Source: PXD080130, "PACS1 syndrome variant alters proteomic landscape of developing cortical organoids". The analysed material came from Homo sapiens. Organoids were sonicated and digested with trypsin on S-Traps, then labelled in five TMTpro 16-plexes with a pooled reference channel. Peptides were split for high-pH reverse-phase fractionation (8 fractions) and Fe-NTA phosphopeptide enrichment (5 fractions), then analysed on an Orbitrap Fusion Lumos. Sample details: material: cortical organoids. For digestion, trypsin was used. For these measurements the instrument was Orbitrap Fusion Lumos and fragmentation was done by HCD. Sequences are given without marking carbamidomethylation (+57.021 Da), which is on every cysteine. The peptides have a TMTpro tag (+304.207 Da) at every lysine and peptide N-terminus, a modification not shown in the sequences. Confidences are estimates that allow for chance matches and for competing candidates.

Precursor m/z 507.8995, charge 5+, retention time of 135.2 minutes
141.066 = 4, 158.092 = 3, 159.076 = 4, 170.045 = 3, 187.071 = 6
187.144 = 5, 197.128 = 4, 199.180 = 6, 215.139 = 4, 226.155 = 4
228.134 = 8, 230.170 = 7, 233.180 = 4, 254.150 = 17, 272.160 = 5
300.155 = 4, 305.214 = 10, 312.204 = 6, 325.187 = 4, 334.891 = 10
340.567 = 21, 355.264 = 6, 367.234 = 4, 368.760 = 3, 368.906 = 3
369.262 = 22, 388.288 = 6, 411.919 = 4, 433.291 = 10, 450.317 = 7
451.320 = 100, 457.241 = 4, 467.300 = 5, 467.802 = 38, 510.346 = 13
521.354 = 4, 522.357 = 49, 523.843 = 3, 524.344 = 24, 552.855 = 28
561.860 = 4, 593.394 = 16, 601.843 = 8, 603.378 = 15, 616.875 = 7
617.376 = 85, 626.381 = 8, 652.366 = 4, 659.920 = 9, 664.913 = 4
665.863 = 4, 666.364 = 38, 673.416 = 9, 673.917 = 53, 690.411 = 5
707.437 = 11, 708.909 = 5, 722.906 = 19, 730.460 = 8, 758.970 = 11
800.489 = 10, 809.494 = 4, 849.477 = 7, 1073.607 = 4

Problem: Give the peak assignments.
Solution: 141.066: int(GT-H2O), 159.076: int(GT), 187.071: int(GE), 187.144: int(TL-CO), 197.128: int(TL-H2O), 215.139: int(TL), 228.134: int(LN), 254.150: int(IGT-H2O), 272.160: int(IGT), 300.155: int(LGE), 305.214: whole tag, 369.262: b1++, 433.291: b2++, 451.320: y1, 467.802: b3-H3PO4++, 522.357: y2, 524.344: b4-H3PO4++, 552.855: b5-H3PO4++, 593.394: y3, 601.843: b5++, 617.376: b6-H3PO4++, 666.364: b6++, 673.917: b7-H3PO4++, 690.411: y4-NH3, 707.437: y4, 722.906: b7++, 730.460: b8-H3PO4++, 758.970: b9-H3PO4++, 809.494: b10-H3PO4++, 849.477: b10-H2O++

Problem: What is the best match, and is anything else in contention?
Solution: KQS[+79.9663]LGELIGTLNAAK
Confidence: confident
Competing matches: none close